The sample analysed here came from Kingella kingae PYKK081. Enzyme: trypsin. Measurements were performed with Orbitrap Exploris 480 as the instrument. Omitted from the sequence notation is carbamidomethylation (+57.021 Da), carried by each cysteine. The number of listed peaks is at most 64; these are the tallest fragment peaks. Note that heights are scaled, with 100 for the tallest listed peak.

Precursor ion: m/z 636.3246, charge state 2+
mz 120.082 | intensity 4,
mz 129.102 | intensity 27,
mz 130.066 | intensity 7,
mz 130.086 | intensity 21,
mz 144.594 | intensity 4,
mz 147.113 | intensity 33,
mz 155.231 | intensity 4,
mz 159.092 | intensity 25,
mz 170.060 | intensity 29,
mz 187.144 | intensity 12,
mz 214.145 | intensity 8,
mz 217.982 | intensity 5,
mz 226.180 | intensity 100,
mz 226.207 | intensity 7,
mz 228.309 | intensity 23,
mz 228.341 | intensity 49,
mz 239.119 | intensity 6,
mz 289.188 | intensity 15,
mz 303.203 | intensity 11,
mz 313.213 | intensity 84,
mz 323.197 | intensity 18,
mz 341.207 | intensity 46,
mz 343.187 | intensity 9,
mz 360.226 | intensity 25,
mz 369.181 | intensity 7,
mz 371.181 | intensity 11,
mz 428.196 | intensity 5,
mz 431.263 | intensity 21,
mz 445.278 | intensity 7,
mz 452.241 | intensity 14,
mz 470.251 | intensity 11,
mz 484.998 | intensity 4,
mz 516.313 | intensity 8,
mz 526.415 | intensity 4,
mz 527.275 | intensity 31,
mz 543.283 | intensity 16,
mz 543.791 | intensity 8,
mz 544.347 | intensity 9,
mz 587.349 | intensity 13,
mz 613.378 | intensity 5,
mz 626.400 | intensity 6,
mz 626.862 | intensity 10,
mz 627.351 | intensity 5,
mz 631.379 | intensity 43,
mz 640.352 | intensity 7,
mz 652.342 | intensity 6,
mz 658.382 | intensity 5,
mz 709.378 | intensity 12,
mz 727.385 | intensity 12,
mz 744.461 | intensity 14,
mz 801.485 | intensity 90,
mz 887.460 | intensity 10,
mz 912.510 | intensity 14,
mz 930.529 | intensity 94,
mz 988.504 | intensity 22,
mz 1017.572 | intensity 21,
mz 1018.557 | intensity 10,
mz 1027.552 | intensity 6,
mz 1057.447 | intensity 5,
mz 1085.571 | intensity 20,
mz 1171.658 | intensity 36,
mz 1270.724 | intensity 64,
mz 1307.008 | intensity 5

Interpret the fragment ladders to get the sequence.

The precursor ion (m/z 636.3246, charge 2+) has a neutral mass of 1270.635 Da.

y ions in order from the C-terminus, measured from water plus a proton (19.018):
y1 147.113: +128.095 = K
y3 289.188: +142.075 = a gap consistent with A + A
y ion 445.278: +156.090 = a gap, perhaps R, or G + V
y ion 516.313: +71.035 = A
y ion 587.349: +71.036 = A
y ion 658.382: +71.033 = A
y ion 887.460: +229.078 = a gap, perhaps D + N
y ion 988.504: +101.044 = T
y ion 1085.571: +97.067 = P
Last y -> MH+ (whole peptide): 186.07 = W

Putting the steps together: WPT[229.078]AAA[156.090][142.075]K. This is not a full sequence.

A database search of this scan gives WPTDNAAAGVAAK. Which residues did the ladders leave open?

229.078: DN, 229.070 by calculation
156.090: GV, 156.090 by calculation
142.075: AA, 142.074 by calculation
Its calculated mass is 1270.631 Da, and the precursor gives 1270.635.

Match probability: 0.99
Peak assignments: 129.102 is y(1)-H2O, 130.086 is y(1)-NH3, 147.113 is y(1), 159.092 is imm. W, 289.188 is y(3), 445.278 is y(5), 516.313 is y(6), 543.283 is y(12)(2+), 587.349 is y(7), 658.382 is y(8), 887.460 is y(10), 988.504 is y(11), 1085.571 is y(12)